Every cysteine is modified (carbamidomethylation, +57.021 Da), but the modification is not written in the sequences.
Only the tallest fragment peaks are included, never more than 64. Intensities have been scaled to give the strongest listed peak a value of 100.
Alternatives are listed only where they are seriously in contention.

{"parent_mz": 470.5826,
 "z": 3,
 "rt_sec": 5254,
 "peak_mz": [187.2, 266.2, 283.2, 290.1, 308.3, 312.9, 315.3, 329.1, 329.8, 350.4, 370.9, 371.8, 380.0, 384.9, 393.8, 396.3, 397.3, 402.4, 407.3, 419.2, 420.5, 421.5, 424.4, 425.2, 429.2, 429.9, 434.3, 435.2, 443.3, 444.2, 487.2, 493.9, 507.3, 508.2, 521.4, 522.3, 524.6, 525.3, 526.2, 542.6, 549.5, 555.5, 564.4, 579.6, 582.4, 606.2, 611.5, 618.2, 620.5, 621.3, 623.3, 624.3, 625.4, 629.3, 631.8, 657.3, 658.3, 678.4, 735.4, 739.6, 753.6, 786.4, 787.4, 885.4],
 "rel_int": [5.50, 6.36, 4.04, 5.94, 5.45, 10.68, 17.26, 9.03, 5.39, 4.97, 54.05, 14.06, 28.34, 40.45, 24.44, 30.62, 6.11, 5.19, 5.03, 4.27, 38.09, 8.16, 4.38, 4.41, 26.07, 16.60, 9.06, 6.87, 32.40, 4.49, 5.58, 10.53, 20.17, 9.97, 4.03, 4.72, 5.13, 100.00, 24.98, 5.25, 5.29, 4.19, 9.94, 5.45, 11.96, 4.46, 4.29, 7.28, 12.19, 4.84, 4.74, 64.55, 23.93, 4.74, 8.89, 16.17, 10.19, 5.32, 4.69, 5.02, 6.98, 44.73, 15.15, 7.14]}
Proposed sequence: GIHYWEVELQK[+8.0142]
Estimated confidence: 99%
Precursor mass error: +2.1 ppm; Intensity explained: 54%; Bonds covered: 7 of 10; From protein: E3 ubiquitin/ISG15 ligase TRIM25 (TRIM25, Q14258); Protein's organism: Homo sapiens; Neutral mass: 1408.726 Da; Residues whose order the peaks leave open: G1-I2, Y4-W5, Q10-K11
Explained peaks: {"y2": 283.2, "y3": 396.3, "y4": 525.3, "y5": 624.3, "y5 2+": 312.9, "y9 2+": 620.5, "b3": 308.3, "b5": 657.3, "b5 2+": 329.1, "b6": 786.4, "b6 2+": 393.8, "b7": 885.4, "b7 2+": 443.3, "b9 2+": 564.4, "y6-H2O": 735.4, "b6-H2O 2+": 384.9, "b7-H2O 2+": 434.3, "y3 iso1": 397.3, "y4 iso1": 526.2, "y5 iso1": 625.4, "b6 iso1": 787.4}

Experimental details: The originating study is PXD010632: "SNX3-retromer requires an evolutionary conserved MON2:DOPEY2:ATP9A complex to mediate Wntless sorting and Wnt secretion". The biological material was derived from Homo sapiens. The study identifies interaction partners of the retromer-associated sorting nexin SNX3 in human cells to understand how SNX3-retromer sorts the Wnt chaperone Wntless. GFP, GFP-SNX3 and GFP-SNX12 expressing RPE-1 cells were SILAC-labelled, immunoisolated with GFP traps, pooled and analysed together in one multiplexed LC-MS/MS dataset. Sample details: strain: RPE-1; material: cell lysate; extract: GFP nanotrap immunoprecipitation; silac channels: GFP (light), GFP-SNX3 (medium), GFP-SNX12 (heavy). Proteins were digested with trypsin. For these measurements the instrument was LTQ Orbitrap Velos and fragmentation was done by CID. Low-resolution MS/MS; allow 0.5 m/z on fragment masses.